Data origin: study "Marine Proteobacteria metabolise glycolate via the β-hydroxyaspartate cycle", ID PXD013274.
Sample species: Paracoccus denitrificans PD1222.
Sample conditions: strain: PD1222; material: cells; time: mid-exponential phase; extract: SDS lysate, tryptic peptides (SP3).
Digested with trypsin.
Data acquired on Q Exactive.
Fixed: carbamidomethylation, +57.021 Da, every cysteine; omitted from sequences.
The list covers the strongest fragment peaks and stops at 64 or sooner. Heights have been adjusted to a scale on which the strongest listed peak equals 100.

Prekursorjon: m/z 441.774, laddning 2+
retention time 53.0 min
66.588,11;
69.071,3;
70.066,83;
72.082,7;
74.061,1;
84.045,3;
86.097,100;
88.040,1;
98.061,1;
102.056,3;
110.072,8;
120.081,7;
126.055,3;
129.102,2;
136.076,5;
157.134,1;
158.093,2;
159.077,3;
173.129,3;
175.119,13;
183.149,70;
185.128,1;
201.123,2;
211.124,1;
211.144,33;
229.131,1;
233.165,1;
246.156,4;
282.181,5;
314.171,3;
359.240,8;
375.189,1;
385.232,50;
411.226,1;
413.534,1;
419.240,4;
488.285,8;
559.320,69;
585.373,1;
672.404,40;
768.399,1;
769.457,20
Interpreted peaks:
* 70.07 = imm. P
* 84.05 = imm. E-H2O
* 86.10 = imm. L/I
* 102.06 = imm. E
* 157.13 = int. IA-CO
* 158.09 = y1-NH3+
* 175.12 = y1+
* 183.15 = a2+
* 185.13 = int. IA
* 211.14 = b2+
* 229.13 = y2-NH3+
* 246.16 = y2+
* 282.18 = int. PIA
* 314.17 = int. IAE
* 359.24 = y3+
* 385.23 = y7++
* 411.23 = int. PIAE
* 488.29 = y4+
* 559.32 = y5+
* 672.40 = y6+
* 769.46 = y7+
Top candidate: IPIAELAR 0.99
Mods: none
Formula: C40H71N11O11
From protein: Transcriptional regulator, AsnC family (Pden_0942, A1B0K9)
Location: 22-29
Species: Paracoccus denitrificans